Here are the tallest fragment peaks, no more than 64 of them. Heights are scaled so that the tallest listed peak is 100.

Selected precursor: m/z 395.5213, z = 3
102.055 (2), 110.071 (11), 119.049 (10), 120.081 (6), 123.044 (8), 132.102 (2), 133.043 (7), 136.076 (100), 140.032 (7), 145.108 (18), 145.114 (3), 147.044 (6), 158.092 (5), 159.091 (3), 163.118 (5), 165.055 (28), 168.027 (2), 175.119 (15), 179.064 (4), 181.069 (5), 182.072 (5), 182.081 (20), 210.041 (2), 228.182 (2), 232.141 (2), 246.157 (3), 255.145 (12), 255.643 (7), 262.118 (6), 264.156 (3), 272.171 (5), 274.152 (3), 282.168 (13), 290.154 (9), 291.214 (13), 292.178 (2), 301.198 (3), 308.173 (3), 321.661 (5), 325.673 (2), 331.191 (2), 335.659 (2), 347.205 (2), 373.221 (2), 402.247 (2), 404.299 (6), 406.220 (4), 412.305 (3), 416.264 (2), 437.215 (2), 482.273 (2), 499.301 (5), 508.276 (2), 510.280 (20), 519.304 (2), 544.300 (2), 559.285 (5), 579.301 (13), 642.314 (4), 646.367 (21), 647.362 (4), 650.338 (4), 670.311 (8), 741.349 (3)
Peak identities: 110.071 [immonium H], 133.043 [immonium C(cam)], 136.076 [immonium Y], 145.108 [whole tag], 182.081 [y1], 255.643 [b3²⁺], 282.168 [b1], 335.659 [b4²⁺], 510.280 [b3], 642.314 [a4], 670.311 [b4], 741.349 [b5]
Best candidate: [+144.1021]-HIDC[+57.0215]AYVY, probable
Calculated mass: 1183.5454 Da
Error: -2.8 ppm
Intensity explained: 44%
Measured neutral mass: 1183.542 Da
Order not fixed by the main ion series: I2-D3, Y6-V7

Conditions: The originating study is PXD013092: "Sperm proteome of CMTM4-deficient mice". Organism(s): Mus musculus. Sample conditions: material: sperm; itraq mix: Cmtm4 knockout and wild type. The digesting enzyme was trypsin. Data were collected on Q Exactive.